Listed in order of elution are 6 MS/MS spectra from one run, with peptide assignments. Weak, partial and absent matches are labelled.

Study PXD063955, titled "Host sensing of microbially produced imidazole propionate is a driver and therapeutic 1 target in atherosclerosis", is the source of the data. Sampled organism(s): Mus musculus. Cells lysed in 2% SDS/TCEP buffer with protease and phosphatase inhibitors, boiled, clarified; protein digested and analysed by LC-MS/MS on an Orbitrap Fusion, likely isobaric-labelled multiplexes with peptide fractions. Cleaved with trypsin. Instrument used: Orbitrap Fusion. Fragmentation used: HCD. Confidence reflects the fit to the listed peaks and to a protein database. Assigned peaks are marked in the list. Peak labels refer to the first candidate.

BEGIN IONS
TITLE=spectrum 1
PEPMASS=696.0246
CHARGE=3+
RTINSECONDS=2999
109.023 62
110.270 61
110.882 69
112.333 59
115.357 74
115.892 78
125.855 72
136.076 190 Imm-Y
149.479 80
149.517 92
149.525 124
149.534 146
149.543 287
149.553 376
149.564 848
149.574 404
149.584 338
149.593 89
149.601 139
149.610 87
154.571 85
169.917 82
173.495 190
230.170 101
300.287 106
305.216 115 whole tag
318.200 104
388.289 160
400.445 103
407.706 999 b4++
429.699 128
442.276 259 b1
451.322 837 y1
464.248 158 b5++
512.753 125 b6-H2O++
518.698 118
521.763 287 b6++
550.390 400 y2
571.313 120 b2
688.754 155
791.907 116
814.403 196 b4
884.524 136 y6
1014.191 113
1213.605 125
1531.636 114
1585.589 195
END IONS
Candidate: [TMTpro]-HEQN[Deamidated]IDC[Carbamidomethyl]GGGYVK[TMTpro]
Assignment confidence: likely, 75%
Other possibilities: [TMTpro]-HEQ[Deamidated]NIDC[Carbamidomethyl]GGGYVK[TMTpro] - long shot, 20%
These differ only in where the modification sits.
Protein match: Calreticulin (Calr, P14211)
Protein positions: 99-111
Protein's organism: Mus musculus

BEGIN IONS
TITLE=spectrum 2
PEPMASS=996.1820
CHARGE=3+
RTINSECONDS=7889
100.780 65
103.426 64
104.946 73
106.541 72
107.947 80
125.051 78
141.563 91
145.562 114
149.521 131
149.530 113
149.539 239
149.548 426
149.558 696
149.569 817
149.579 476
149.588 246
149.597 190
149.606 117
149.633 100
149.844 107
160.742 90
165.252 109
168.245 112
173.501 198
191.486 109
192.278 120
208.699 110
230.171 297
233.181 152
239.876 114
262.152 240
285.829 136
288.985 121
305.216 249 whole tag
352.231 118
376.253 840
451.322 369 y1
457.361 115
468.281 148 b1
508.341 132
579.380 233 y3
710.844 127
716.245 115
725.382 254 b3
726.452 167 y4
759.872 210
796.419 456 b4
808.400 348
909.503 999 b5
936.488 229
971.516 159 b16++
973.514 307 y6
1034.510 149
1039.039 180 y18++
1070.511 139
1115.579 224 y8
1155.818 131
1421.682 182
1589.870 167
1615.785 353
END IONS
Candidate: [TMTpro]-YQEALPTVANSTGPHAASC[Carbamidomethyl]FGAK[TMTpro] at M+1
Assignment confidence: very likely, 85%
Other possibilities: [TMTpro]-YQEALPTVAN[Deamidated]STGPHAASC[Carbamidomethyl]FGAK[TMTpro] - long shot, 5%
A deamidated peptide is hard to tell from a heavier isotope of the unmodified one.
Modifications: a TMTpro tag on the N-terminus, carbamidomethylation on C19 and a TMTpro tag on K23
Elemental formula: C119[13C]14H207N31[15N]4O40S
Matched intensity: 28%
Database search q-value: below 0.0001

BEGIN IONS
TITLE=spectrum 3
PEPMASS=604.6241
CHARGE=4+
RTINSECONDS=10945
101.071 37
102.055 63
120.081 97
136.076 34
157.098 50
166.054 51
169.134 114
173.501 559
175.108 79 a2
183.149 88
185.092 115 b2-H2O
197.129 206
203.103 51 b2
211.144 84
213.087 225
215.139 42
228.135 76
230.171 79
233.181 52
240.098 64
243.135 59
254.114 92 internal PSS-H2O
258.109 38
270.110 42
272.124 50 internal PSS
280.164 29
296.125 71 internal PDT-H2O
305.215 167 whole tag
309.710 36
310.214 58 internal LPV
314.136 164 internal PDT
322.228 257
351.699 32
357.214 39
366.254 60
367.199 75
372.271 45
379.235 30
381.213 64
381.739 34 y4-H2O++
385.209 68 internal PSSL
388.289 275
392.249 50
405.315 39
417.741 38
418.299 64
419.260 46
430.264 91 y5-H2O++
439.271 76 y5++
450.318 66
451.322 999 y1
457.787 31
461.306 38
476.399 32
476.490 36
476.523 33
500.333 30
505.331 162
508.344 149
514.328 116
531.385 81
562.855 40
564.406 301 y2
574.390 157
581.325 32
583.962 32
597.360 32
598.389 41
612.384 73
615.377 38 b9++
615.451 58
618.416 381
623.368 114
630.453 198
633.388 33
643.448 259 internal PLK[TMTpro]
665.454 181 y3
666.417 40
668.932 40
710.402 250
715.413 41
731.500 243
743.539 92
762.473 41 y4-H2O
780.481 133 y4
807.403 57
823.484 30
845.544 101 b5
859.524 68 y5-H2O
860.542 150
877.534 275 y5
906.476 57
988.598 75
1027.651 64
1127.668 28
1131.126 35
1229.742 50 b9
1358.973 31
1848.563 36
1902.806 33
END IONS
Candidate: TTPLK[TMTpro]PSSLPVIPDTIK[TMTpro]
Assignment confidence: near certain, 99%
Modifications: a TMTpro tag on K5 and a TMTpro tag on K17
Elemental formula: C99[13C]14H193N21[15N]4O31
Error: +1.1 ppm
Matched intensity: 35%
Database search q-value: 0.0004
Protein match: E3 ubiquitin-protein ligase HUWE1 (Huwe1, Q7TMY8)
Protein positions: 1927-1943
Protein's organism: Mus musculus

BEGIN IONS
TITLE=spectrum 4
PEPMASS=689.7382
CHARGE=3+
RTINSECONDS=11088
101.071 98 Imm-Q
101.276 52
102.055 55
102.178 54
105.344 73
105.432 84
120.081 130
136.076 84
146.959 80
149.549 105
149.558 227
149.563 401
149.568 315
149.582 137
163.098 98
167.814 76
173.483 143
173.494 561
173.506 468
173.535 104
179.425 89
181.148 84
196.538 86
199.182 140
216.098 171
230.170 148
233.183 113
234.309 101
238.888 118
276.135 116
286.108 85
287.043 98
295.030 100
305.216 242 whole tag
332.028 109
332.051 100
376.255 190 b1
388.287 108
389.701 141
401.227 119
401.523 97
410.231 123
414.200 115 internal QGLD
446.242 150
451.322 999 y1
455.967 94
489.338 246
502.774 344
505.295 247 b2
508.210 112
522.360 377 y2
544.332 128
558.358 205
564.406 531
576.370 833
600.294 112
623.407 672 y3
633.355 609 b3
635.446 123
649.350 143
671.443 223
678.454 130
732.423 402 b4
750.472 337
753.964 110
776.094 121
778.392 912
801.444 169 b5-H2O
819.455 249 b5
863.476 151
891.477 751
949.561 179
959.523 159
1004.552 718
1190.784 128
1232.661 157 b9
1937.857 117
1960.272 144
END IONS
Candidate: [TMTpro]-AQ[Deamidated]QVSQGLDVLTAK[TMTpro]
Assignment confidence: near certain, 98%
Modifications: a TMTpro tag on the N-terminus, deamidation on Q2 and a TMTpro tag on K14
Elemental formula: C78[13C]14H157N19[15N]4O29
Error: +2.9 ppm
Matched intensity: 26%
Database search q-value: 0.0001
Protein match: Vinculin (Vcl, Q64727)
Protein positions: 353-366
Protein's organism: Mus musculus

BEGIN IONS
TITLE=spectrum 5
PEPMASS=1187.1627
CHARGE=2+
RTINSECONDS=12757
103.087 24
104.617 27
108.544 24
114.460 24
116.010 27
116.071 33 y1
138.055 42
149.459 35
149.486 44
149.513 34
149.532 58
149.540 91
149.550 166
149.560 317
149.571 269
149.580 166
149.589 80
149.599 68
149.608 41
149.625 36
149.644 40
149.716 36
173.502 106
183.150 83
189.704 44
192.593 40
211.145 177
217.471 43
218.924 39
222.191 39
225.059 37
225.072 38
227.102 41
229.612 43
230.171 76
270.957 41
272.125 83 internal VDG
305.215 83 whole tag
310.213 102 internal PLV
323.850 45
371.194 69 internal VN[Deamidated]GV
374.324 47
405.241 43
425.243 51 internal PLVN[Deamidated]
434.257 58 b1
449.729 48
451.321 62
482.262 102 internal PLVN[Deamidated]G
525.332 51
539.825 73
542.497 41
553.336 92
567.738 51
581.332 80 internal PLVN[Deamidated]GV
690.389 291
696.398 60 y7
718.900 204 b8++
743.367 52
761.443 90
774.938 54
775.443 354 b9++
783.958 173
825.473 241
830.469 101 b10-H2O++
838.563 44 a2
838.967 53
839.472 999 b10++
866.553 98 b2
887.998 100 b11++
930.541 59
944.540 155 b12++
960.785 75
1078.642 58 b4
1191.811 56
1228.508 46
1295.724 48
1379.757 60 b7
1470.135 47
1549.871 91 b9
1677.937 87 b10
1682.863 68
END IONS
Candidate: [TMTpro]-EK[TMTpro]PDSVDGLQPLVN[Deamidated]GVP
Assignment confidence: very likely, 90%
Modifications: a TMTpro tag on the N-terminus, a TMTpro tag on K2 and deamidation on N14
Elemental formula: C93[13C]14H175N21[15N]4O34
Error: +1.0 ppm
Matched intensity: 41%
Protein match: Fragile X messenger ribonucleoprotein 1 (Fmr1, P35922)
Protein positions: 598-614
Protein's organism: Mus musculus

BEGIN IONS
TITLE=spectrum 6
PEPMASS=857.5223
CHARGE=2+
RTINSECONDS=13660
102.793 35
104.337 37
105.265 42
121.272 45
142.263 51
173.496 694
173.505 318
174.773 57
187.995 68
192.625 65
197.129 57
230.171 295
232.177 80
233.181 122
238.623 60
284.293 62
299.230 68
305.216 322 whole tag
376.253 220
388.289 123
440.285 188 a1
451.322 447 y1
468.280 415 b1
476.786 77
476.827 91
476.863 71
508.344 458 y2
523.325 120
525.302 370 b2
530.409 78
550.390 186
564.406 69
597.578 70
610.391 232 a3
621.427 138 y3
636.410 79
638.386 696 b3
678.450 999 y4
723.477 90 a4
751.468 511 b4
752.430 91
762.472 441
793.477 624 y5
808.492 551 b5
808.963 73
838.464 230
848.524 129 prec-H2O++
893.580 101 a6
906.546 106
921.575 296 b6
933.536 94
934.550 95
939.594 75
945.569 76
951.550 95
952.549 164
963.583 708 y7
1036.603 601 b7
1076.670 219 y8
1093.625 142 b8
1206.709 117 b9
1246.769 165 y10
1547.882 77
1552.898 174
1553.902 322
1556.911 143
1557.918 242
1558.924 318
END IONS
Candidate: [TMTpro]-YGLIGLN[Deamidated]GIGK[TMTpro]
Assignment confidence: near certain, 99%
Modifications: a TMTpro tag on the N-terminus, deamidation on N7 and a TMTpro tag on K11
Elemental formula: C67[13C]14H134N14[15N]4O21
Error: -1.3 ppm
Matched intensity: 58%
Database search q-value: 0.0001
Protein match: ATP-binding cassette sub-family F member 2 (Abcf2, Q99LE6)
Protein positions: 119-129
Protein's organism: Mus musculus